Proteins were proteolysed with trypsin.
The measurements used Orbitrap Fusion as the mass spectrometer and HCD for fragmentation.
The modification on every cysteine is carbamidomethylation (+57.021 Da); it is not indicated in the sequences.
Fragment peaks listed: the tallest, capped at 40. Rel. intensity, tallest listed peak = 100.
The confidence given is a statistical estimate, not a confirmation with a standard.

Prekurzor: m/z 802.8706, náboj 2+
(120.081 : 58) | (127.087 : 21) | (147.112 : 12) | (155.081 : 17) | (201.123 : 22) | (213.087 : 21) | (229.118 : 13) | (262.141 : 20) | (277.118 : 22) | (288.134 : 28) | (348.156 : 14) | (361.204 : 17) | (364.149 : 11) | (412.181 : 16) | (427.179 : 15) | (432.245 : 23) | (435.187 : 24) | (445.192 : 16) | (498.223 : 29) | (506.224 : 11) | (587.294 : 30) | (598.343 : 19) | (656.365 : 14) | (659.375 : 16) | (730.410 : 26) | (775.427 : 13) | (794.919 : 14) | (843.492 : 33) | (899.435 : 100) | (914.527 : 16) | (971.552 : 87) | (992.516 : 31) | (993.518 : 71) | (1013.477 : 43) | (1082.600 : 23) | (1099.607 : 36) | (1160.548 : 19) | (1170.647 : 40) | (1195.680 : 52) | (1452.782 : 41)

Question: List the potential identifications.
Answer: DLDTFNPNTPEWR - secure, 99%

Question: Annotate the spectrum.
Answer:
120.081 imm. F
201.123 a2
229.118 b2
361.204 y2
364.149 int. DTF
427.179 b4-H2O
445.192 b4
587.294 y4
899.435 y7
1013.477 y8
1160.548 y9

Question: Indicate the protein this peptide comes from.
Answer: Sortilin-related VPS10 domain containing receptor 2 (Sorcs2, D3ZW09), residues 974 to 986.

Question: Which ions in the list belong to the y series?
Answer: y2, y4, y7, y8 and y9.

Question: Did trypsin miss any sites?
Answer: Zero.

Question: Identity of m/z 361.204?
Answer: The identity of the m/z 361.204 peak is y2: the last 2 residues (WR), charge 1+.